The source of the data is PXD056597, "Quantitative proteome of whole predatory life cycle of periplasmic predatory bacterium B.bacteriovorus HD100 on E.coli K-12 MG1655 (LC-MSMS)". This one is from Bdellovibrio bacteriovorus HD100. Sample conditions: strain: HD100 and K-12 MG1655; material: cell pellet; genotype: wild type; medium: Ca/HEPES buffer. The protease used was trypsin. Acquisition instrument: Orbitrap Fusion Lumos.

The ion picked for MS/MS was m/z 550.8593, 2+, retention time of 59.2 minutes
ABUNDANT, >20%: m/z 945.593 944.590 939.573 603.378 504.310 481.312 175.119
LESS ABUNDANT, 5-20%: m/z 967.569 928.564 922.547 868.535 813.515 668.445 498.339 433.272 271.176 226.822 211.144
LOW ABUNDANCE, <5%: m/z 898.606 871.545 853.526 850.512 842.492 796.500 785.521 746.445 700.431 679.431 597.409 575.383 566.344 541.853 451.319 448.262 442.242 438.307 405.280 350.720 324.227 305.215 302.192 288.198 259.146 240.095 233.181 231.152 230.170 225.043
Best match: [TMTpro]-QAVPLLR 0.99
Modified residues: a TMTpro tag on the N-terminus
Molecular formula: C44[13C]7H90N12[15N]2O12
Calculated mass: 1099.7038 Da
Explained intensity: 36%
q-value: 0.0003
Protein: DNA-directed RNA polymerase subunit beta (rpoB, Q6MJ09)
Protein positions: 711-717
Species: Bdellovibrio bacteriovorus
Neutral mass: 1099.704 Da
Interpreted peaks: 603.378 = b3+; 504.310 = b2+; 175.119 = y1+; 481.312 = y4-NH3+; 498.339 = y4+; 813.515 = b5+; 433.272 = b1+; 668.445 = y6+; 271.176 = y2-NH3+; 575.383 = a3+; 597.409 = y5+; 324.227 = internal PLL; 305.215 = intact tag; 405.280 = a1+; 541.853 = precursor-H2O++; 785.521 = a5+; 700.431 = b4+